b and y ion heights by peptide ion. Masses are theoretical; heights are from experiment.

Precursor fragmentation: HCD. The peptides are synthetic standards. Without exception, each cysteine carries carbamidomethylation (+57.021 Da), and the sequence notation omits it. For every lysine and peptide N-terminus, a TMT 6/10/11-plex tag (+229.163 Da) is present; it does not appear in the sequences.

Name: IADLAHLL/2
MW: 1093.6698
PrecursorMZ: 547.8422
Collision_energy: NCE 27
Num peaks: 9
245.19 50 y2
382.24 70 y3
425.75 999 b6++
482.29 500 b7++
529.32 70 b3
566.37 30 y5
642.40 30 b4
713.44 320 b5
850.50 50 b6

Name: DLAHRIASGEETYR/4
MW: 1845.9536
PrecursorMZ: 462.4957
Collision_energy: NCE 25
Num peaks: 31
175.12 220 y1
220.12 60 y3++
274.83 30 b5+++
284.64 10 y4++
312.53 30 b6+++
333.69 30 b4++
336.20 110 b7+++
338.18 360 y2
345.20 90 b1
365.22 120 b8+++
384.22 150 b9+++
411.74 90 b5++
427.24 589 b10+++
439.23 739 y3
440.22 190 y11+++
463.90 20 y12+++
468.28 30 b6++
470.25 230 b11+++
503.80 150 b7++
503.93 30 b12+++
529.32 90 b3
547.32 190 b8++
568.27 629 y4
575.83 769 b9++
591.30 50 y10++
640.35 999 b10++
659.83 100 y11++
697.32 40 y5
704.87 270 b11++
754.34 50 y6
841.37 20 y7

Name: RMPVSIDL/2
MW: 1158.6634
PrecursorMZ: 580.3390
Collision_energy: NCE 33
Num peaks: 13
132.10 30 y1
247.13 120 y2
357.22 60 b4++
386.27 30 b1
400.74 140 b5++
457.28 110 b6++
514.79 999 b7++
517.31 30 b2
643.37 10 y6
713.43 20 b4
800.47 50 b5
913.55 20 b6
1028.58 20 b7

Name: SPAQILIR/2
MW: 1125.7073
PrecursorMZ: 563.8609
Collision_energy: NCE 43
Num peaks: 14
175.12 749 y1
288.20 100 y2
317.20 420 b1
401.29 90 y3
405.76 10 y7++
414.26 10 b2
485.29 320 b3
514.37 60 y4
613.35 999 b4
642.43 60 y5
713.47 70 y6
726.43 460 b5
810.52 440 y7
839.52 190 b6

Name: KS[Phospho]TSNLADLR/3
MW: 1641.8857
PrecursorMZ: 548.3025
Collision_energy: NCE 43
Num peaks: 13
175.12 280 y1
288.20 999 y2
294.22 60 b1++
377.72 20 b2++
403.23 10 y3
474.27 10 y4
528.78 30 b5++
585.32 10 b6++
587.43 20 b1
678.35 10 b8++
701.39 10 y6
788.43 20 y7
889.47 20 y8

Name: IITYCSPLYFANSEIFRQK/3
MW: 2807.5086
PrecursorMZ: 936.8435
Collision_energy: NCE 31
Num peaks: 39
330.72 20 y3++
343.25 999 b1
376.28 250 y1
404.26 50 y4++
456.34 659 b2
460.80 190 y5++
504.33 140 y2
525.32 20 y6++
557.39 370 b3
568.83 50 y7++
625.86 50 y8++
660.44 60 y3
661.37 70 y9++
720.45 220 b4
734.91 160 y10++
807.50 80 y4
816.44 120 y11++
872.98 20 y12++
880.48 260 b5
920.59 70 y5
921.51 380 y13++
965.03 230 y14++
967.51 410 b6
1045.04 310 y15++
1049.63 50 y6
1126.57 270 y16++
1136.66 90 y7
1153.10 50 b17++
1177.10 490 y17++
1217.13 30 b18++
1233.64 559 y18++
1250.71 140 y8
1321.74 180 y9
1340.71 110 b9
1468.81 140 y10
1487.78 40 b10
1558.82 20 b11
1631.87 70 y11
1842.01 40 y13

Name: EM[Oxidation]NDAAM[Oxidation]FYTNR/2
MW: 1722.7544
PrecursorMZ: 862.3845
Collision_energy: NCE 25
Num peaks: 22
175.12 390 y1
289.16 100 y2
359.21 450 b1
390.21 120 y3
506.25 70 b2
553.27 160 y4
620.29 80 b3
700.34 90 y5
735.32 999 b4
806.36 150 b5
847.38 90 y6
877.39 210 b6
918.41 90 y7
989.45 999 y8
1024.43 200 b7
1104.48 80 y9
1171.50 100 b8
1218.52 90 y10
1334.56 150 b9
1365.56 150 y11
1435.61 60 b10
1549.65 130 b11

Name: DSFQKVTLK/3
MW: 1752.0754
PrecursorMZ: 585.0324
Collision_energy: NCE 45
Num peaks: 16
345.20 999 b1
376.28 909 y1
432.23 689 b2
489.36 460 y2
523.87 70 y5++
532.81 390 b5++
579.30 569 b3
582.34 160 b6++
587.90 40 y6++
590.41 799 y3
632.87 140 b7++
661.43 40 y7++
689.48 400 y4
704.95 130 y8++
707.36 739 b4
1064.61 90 b5

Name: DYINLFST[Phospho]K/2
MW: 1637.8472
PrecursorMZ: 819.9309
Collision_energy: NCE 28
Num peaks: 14
345.20 280 b1
376.28 999 y1
508.26 180 b2
557.29 30 y2
621.34 270 b3
644.32 30 y3
735.39 240 b4
791.39 160 y4
848.47 320 b5
904.47 40 y5
995.54 190 b6
1018.52 80 y6
1082.57 100 b7
1294.66 120 y8

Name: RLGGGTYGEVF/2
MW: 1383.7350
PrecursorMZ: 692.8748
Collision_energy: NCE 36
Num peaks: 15
166.09 130 y1
265.15 80 y2
386.24 20 b6++
386.27 20 b1
467.77 80 b7++
496.28 280 b8++
560.80 999 b9++
610.34 110 b10++
613.40 10 b4
670.42 20 b5
771.47 60 b6
934.53 40 b7
991.55 170 b8
1120.59 519 b9
1219.66 20 b10

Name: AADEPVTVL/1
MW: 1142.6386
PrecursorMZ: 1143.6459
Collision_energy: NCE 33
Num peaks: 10
301.21 170 b1
332.22 10 y3
372.24 150 b2
487.27 999 b3
528.34 60 y5
616.31 829 b4
713.37 200 b5
812.44 310 b6
913.48 300 b7
1012.55 170 b8

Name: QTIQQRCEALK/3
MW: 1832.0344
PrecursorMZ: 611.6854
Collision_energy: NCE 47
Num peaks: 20
358.23 679 b1
376.28 879 y1
459.28 999 b2
489.36 400 y2
492.79 50 b6++
503.29 20 y6++
560.40 380 y3
567.32 20 y7++
572.36 539 b3
631.35 20 y8++
637.33 100 b8++
672.85 40 b9++
687.89 20 y9++
689.44 110 y4
700.42 330 b4
729.39 30 b10++
738.41 90 y10++
828.48 120 b5
849.47 160 y5
1273.65 30 b8

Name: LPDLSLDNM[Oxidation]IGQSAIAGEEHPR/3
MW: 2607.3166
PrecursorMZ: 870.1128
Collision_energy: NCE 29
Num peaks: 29
175.12 62 y1
272.17 500 y2
343.25 312 b1
409.23 250 y3
538.27 125 y4
555.33 125 b3
626.31 250 y12++
668.42 187 b4
682.85 187 y13++
724.34 750 y6
755.45 250 b5
756.37 62 y14++
795.37 999 y7
813.39 125 y15++
868.53 312 b6
908.46 750 y8
979.50 500 y9
983.56 500 b7
1027.50 62 y19++
1066.53 750 y10
1097.60 312 b8
1133.54 187 y21++
1169.08 250 b20++
1194.59 250 y11
1244.64 375 b9
1251.61 937 y12
1357.72 250 b10
1364.69 187 y13
1414.74 62 b11